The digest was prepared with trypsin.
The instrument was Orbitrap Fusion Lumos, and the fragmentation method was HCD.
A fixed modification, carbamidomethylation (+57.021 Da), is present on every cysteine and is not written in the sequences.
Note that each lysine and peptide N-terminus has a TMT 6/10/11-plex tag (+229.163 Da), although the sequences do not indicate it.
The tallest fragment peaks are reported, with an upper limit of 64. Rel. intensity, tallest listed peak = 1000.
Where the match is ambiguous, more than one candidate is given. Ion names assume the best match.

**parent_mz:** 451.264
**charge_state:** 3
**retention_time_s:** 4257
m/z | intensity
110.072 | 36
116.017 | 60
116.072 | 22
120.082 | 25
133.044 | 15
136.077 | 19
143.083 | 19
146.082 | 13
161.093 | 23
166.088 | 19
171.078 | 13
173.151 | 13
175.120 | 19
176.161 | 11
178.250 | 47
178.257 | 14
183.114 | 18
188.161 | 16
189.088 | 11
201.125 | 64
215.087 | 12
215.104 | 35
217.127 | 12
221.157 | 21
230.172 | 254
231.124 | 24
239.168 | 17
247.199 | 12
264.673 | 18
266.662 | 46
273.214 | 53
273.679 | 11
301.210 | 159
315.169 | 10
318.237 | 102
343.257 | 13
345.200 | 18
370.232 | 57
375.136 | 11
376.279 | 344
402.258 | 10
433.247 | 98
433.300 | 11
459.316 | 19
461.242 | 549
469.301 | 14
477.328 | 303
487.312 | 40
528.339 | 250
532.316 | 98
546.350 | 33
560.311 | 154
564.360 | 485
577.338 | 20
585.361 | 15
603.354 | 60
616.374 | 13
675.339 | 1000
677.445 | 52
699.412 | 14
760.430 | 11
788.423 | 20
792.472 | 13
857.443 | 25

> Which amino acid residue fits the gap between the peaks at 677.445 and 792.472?
The gap amounts to 115.027; the matching residue is aspartate (D) at residue mass 115.027.

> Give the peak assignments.
376.279 -> y1 +K, 477.328 -> y2 +T, 239.168 -> y2++, 564.360 -> y3 +S, 677.445 -> y4 +I, 792.472 -> y5 +D, 301.210 -> b1 +A, 461.242 -> b2 +C, 560.311 -> b3 +V, 675.339 -> b4 +D, 788.423 -> b5 +I, 459.316 -> y2-H2O, 546.350 -> y3-H2O, 273.679 -> y3-H2O++, 857.443 -> b6-H2O, 273.214 -> a1, 433.247 -> a2, 532.316 -> a3, 760.430 -> a5, 161.093 -> int(ST-CO), 171.078 -> int(ST-H2O), 183.114 -> int(IS-H2O), 189.088 -> int(ST), 201.125 -> int(IS), 215.104 -> int(VD), 375.136 -> int(CVD), 133.044 -> imm(C(cam)), 230.172 -> tag ion

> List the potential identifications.
ACVDISTK, almost certain

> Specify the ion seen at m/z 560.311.
That peak, m/z 560.311, is b3: the first 3 residues (ACV), charge 1+.

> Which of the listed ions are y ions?
y1, y2, y3, y4 and y5.